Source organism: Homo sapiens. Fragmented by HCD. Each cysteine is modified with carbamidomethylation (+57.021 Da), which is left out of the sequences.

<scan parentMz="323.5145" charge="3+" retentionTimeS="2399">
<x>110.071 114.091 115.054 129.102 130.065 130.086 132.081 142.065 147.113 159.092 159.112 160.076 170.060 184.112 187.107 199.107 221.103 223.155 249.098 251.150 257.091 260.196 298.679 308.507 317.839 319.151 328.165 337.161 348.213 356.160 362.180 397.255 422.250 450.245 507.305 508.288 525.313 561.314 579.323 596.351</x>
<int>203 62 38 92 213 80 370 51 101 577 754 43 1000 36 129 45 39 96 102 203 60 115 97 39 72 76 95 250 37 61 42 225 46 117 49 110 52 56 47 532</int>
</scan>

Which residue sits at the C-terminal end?
Lysine [K].

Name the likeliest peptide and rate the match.
WSVAQHLK (confidence 0.99)

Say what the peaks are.
y1 at 147.113, y2 at 260.196, y3 at 397.255, y4 at 525.313, y5 at 596.351, y5²⁺ at 298.679, y6²⁺ at 348.213, y1-H2O at 129.102, y1-NH3 at 130.086, y4-H2O at 507.305, y4-NH3 at 508.288, y5-NH3 at 579.323, prec-NH3³⁺ at 317.839, int AQH at 337.161, int AQHL at 450.245, imm(H) at 110.071, imm(W) at 159.092

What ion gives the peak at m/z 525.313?
m/z 525.313 is identified as y4, representing the last 4 residues (QHLK), charge 1+.

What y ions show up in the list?
y1, y2, y3, y4, y5 and y6.